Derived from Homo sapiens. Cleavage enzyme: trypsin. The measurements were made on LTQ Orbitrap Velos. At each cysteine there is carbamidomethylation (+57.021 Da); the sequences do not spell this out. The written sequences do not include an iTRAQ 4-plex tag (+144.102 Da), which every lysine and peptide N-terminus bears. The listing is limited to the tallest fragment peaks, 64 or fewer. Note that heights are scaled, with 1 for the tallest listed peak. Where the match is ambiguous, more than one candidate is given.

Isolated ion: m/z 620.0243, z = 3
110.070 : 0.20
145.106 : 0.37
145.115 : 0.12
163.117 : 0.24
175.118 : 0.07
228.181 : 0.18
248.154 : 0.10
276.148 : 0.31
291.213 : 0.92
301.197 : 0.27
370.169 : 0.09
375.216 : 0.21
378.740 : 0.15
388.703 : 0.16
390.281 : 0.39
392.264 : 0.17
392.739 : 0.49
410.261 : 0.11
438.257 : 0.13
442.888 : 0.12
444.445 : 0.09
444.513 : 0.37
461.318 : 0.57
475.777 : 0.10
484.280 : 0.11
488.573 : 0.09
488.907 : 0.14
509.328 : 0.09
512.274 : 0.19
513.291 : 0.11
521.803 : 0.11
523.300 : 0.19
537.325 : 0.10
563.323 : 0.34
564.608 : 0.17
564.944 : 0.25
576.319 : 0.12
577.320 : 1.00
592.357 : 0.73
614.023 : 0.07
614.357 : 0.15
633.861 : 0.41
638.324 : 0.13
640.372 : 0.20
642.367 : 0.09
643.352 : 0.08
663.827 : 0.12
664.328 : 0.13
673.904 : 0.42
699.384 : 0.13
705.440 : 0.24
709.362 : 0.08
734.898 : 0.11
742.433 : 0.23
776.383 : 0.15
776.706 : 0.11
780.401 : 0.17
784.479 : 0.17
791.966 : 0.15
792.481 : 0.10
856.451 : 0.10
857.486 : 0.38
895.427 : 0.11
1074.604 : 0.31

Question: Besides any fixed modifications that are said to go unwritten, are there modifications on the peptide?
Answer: None to report.

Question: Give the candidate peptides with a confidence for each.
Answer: MVHKPSGQIMAVK
Assignment confidence: 0.90
Close rivals: n/a

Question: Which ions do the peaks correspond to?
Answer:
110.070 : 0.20 imm(H)
145.106 : 0.37 unassigned
145.115 : 0.12 unassigned
163.117 : 0.24 unassigned
175.118 : 0.07 unassigned
228.181 : 0.18 unassigned
248.154 : 0.10 a1
276.148 : 0.31 b1
291.213 : 0.92 y1
301.197 : 0.27 unassigned
370.169 : 0.09 internal PSGQ
375.216 : 0.21 b2
378.740 : 0.15 unassigned
388.703 : 0.16 unassigned
390.281 : 0.39 y2
392.264 : 0.17 unassigned
392.739 : 0.49 b4 2+
410.261 : 0.11 internal HK
438.257 : 0.13 unassigned
442.888 : 0.12 unassigned
444.445 : 0.09 unassigned
444.513 : 0.37 unassigned
461.318 : 0.57 y3
475.777 : 0.10 b6-H2O 2+
484.280 : 0.11 a3
488.573 : 0.09 unassigned
488.907 : 0.14 unassigned
509.328 : 0.09 internal VHK
512.274 : 0.19 b3
513.291 : 0.11 b7 2+
521.803 : 0.11 unassigned
523.300 : 0.19 unassigned
537.325 : 0.10 unassigned
563.323 : 0.34 unassigned
564.608 : 0.17 unassigned
564.944 : 0.25 unassigned
576.319 : 0.12 unassigned
577.320 : 1.00 b8 2+
592.357 : 0.73 y4
614.023 : 0.07 prec-H2O 3+
614.357 : 0.15 prec-NH3 3+
633.861 : 0.41 b9 2+
638.324 : 0.13 unassigned
640.372 : 0.20 unassigned
642.367 : 0.09 unassigned
643.352 : 0.08 unassigned
663.827 : 0.12 unassigned
664.328 : 0.13 unassigned
673.904 : 0.42 y10 2+
699.384 : 0.13 b10 2+
705.440 : 0.24 y5
709.362 : 0.08 unassigned
734.898 : 0.11 b11 2+
742.433 : 0.23 y11 2+
776.383 : 0.15 unassigned
776.706 : 0.11 unassigned
780.401 : 0.17 unassigned
784.479 : 0.17 unassigned
791.966 : 0.15 y12 2+
792.481 : 0.10 unassigned
856.451 : 0.10 unassigned
857.486 : 0.38 unassigned
895.427 : 0.11 unassigned
1074.604 : 0.31 y9

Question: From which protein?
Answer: Dual specificity mitogen-activated protein kinase kinase 4 (MAP2K4, P45985), residues 119 to 131.

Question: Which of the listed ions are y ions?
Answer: y1, y2, y3, y4, y5, y9, y10, y11 and y12.

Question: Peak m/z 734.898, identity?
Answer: The peak at m/z 734.898 belongs to b11 2+, i.e. the first 11 residues (MVHKPSGQIMA), charge 2+.

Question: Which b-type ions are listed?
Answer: b1, b2, b3, b4, b7, b8, b9, b10 and b11.